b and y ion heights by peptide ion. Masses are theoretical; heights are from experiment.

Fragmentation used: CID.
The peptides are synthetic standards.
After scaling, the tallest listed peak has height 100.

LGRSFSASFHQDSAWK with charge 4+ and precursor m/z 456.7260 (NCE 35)
147.113 2 y1
281.161 3 b5 2+
303.648 1 y5 2+
324.677 7 b6 2+
333.192 2 y2
360.195 2 b7 2+
364.186 4 b10 3+
367.677 5 y6 2+
369.174 7 y9 3+
392.853 6 y10 3+
404.229 3 y3
406.872 4 b11 3+
414.246 2 b4
421.863 6 y11 3+
436.206 7 y7 2+
445.214 3 b12 3+
491.261 4 y4
509.741 14 y8 2+
545.775 11 b10 2+
551.930 3 y14 3+
553.257 59 y9 2+
559.930 2 b15 3+
561.314 9 b5
570.938 100 y15 3+
588.775 46 y10 2+
606.288 9 y5
632.291 28 y11 2+
648.346 5 b6
705.826 4 y12 2+
719.383 3 b7
734.347 3 y6
746.352 5 b14 2+

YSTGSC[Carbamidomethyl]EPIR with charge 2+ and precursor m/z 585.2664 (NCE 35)
175.119 7 y1
251.103 15 b2
381.184 26 y6 2+
385.256 44 y3
409.695 4 y7 2+
460.219 100 y8 2+
496.204 7 b5
503.735 15 y9 2+
514.298 22 y4
674.329 33 y5
761.361 33 y6
785.277 7 b7
818.383 52 y7
919.430 70 y8
995.414 11 b9
1006.462 11 y9

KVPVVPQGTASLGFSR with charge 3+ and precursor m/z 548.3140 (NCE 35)
228.171 2 b2
262.151 3 y2
333.682 1 y6 2+
369.201 2 y7 2+
374.739 2 b7 2+
403.250 2 b8 2+
409.219 12 y3
419.725 2 y8 2+
424.292 2 b4
448.235 3 y9 2+
453.774 7 b9 2+
466.241 68 y4
489.293 24 b10 2+
523.360 24 b5
532.809 14 b11 2+
560.791 29 y11 2+
579.325 7 y5
589.351 100 b12 2+
610.325 4 y12 2+
617.861 26 b13 2+
666.357 21 y6
691.396 6 b14 2+
708.386 10 y14 2+
734.912 6 b15 2+
737.394 6 y7
748.472 7 b7
757.920 2 y15 2+
895.463 3 y9

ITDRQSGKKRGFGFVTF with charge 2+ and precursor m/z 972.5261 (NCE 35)
486.267 4 b4
507.788 2 b9 2+
585.839 6 b10 2+
614.326 3 b5
687.884 4 b12 2+
701.358 7 b6
716.394 5 b13 2+
717.361 1 y6
758.379 2 b7
774.382 5 y7
789.929 4 b14 2+
807.947 100 y14 2+
839.463 9 b15 2+
865.460 8 y15 2+
886.474 9 b8
889.987 11 b16 2+
915.984 6 y16 2+
930.483 10 y8
1014.569 7 b9
1058.578 5 y9
1170.670 5 b10
1186.673 2 y10
1243.695 5 y11
1330.727 7 y12
1458.785 7 y13

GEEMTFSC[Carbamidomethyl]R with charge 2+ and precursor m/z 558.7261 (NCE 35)
175.119 5 y1
187.071 19 b2
316.114 28 b3
335.150 20 y2
335.652 3 y5 2+
401.173 3 y6 2+
422.182 92 y3
447.154 35 b4
465.694 35 y7 2+
530.215 14 y8 2+
548.202 43 b5
569.250 95 y4
670.298 100 y5
695.271 36 b6
782.303 10 b7
801.338 53 y6
930.381 29 y7
942.333 6 b8

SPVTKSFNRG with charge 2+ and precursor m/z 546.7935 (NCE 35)
185.092 6 b2
232.140 6 y2
284.160 19 b3
346.183 6 y3
354.693 9 y6 2+
385.208 19 b4
405.217 6 y7 2+
454.751 53 y8 2+
493.252 94 y4
503.277 22 y9 2+
509.277 28 b9 2+
513.303 12 b5
580.284 100 y5
600.335 6 b6
708.379 56 y6
747.404 6 b7
809.426 75 y7
908.495 12 y8

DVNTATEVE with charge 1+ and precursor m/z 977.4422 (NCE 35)
477.219 3 y4
501.230 2 b5
602.278 7 b6
649.304 2 y6
731.321 29 b7
763.347 5 y7
830.389 100 b8

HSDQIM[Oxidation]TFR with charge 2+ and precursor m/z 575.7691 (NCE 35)
225.098 42 b2
322.187 17 y2
340.125 25 b3
423.235 17 y3
468.184 8 b4
570.270 17 y4
683.354 17 y5
728.303 8 b6
811.413 58 y6
926.440 100 y7
1013.472 100 y8